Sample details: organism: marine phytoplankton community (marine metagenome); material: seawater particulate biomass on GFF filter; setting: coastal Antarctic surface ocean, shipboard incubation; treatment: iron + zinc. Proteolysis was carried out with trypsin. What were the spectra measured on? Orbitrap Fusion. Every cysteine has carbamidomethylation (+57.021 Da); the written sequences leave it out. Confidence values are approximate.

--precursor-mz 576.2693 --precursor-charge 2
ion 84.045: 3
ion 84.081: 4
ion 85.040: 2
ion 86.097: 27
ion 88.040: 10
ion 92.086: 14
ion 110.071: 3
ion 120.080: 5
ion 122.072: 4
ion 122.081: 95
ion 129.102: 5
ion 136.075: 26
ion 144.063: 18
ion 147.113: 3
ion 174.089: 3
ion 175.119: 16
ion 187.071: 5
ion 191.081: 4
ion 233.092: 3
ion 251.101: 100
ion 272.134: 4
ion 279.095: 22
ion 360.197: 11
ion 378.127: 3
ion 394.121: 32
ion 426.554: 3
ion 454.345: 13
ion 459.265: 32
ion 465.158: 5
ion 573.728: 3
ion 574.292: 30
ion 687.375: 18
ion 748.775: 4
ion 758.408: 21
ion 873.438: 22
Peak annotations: y1 at 175.119; y3 at 360.197; y4 at 459.265; y5 at 574.292; y6 at 687.375; y7 at 758.408; y8 at 873.438; b2 at 279.095; b3 at 394.121; b4 at 465.158; y2-NH3 at 272.134; a1 at 88.040; a2 at 251.101; internal DA at 187.071; Imm-L/I at 86.097; Imm-Y at 136.075
Match: DYDALDVANR 99%
PTMs: none
Precursor mass error: -1.2 ppm
Intensity explained: 67%
Bond coverage: 7 of 9
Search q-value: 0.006